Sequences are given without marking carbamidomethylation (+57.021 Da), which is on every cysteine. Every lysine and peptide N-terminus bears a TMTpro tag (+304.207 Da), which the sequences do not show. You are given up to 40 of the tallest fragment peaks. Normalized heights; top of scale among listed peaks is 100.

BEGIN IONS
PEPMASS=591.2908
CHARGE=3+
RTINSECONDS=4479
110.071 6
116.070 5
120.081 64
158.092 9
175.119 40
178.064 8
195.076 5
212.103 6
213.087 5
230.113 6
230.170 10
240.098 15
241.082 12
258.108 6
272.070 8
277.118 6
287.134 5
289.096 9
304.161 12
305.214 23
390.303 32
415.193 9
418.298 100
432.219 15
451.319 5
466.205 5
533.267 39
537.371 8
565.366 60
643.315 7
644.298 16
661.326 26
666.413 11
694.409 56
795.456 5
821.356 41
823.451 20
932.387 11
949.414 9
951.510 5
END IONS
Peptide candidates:
1. IFEEQCQTQER: confident
Formula: C68[13C]7H119N19[15N]2O26S; Error: -1.4 ppm; Share of listed intensity explained: 91%; Bond coverage: 10 of 10; Protein's organism: Homo sapiens; Observed mass: 1770.851 Da
Matched peaks:
| m/z | ion |
|---|---|
| 120.081 | Imm-F |
| 158.092 | y1-NH3 |
| 175.119 | y1 |
| 212.103 | int(QT-H2O) |
| 230.113 | int(QT) |
| 240.098 | int(EQ-H2O) |
| 258.108 | int(EQ) |
| 277.118 | int(FE) |
| 287.134 | y2-NH3 |
| 289.096 | int(QC) |
| 304.161 | y2 |
| 305.214 | whole tag |
| 390.303 | a1 |
| 415.193 | y3-NH3 |
| 418.298 | b1 |
| 432.219 | y3 |
| 466.205 | y7-H2O(2+) |
| 533.267 | y4 |
| 537.371 | a2 |
| 565.366 | b2 |
| 643.315 | y5-H2O |
| 644.298 | y5-NH3 |
| 661.326 | y5 |
| 666.413 | a3 |
| 694.409 | b3 |
| 795.456 | a4 |
| 821.356 | y6 |
| 823.451 | b4 |
| 932.387 | y7-NH3 |
| 949.414 | y7 |
| 951.510 | b5 |

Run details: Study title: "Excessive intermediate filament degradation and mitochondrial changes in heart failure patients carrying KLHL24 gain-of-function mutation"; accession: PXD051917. Sample source (organism): Homo sapiens. Proteins were proteolysed with trypsin. Mass spectrometer Orbitrap Exploris 480, fragmentation HCD.